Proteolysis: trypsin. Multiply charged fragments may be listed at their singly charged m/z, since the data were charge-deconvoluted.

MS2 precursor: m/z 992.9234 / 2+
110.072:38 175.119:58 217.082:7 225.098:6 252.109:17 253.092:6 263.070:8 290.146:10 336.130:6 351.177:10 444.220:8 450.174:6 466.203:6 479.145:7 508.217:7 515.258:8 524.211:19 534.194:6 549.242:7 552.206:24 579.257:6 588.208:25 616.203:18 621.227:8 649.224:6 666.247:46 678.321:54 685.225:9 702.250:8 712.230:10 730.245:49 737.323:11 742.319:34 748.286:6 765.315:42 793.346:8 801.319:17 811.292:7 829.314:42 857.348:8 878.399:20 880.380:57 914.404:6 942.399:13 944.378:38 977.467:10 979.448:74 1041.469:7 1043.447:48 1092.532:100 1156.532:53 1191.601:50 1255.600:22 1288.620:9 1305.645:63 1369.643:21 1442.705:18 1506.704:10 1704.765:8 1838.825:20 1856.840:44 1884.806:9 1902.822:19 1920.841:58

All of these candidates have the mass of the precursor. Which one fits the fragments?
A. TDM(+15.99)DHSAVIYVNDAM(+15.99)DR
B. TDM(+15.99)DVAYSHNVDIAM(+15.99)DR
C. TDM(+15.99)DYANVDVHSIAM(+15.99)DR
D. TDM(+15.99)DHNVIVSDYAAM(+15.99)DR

D fits best. A count of matched b and y ions gives 9 for A, 7 for B, 7 for C and 19 for D.

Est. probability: 99%
What each peak is:
- 110.072: imm H
- 175.119: y1
- 217.082: b2
- 290.146: y2
- 351.177: internal HNV
- 444.220: y4-64
- 466.203: internal DHNV
- 479.145: b4
- 508.217: y4
- 515.258: y5-64
- 552.206: b5-64
- 579.257: y5
- 588.208: a5
- 616.203: b5
- 666.247: b6-64
- 678.321: y6-64
- 702.250: a6
- 712.230: b6-18
- 730.245: b6
- 742.319: y6
- 765.315: b7-64
- 793.346: y7-64
- 801.319: a7
- 829.314: b7
- 857.348: y7
- 878.399: b8-64
- 880.380: y8-64
- 914.404: a8
- 942.399: b8
- 944.378: y8
- 977.467: b9-64
- 979.448: y9-64
- 1041.469: b9
- 1043.447: y9
- 1092.532: y10-64
- 1156.532: y10
- 1191.601: y11-64
- 1255.600: y11
- 1305.645: y12-64
- 1369.643: y12
- 1442.705: y13-64
- 1506.704: y13
- 1704.765: y15-64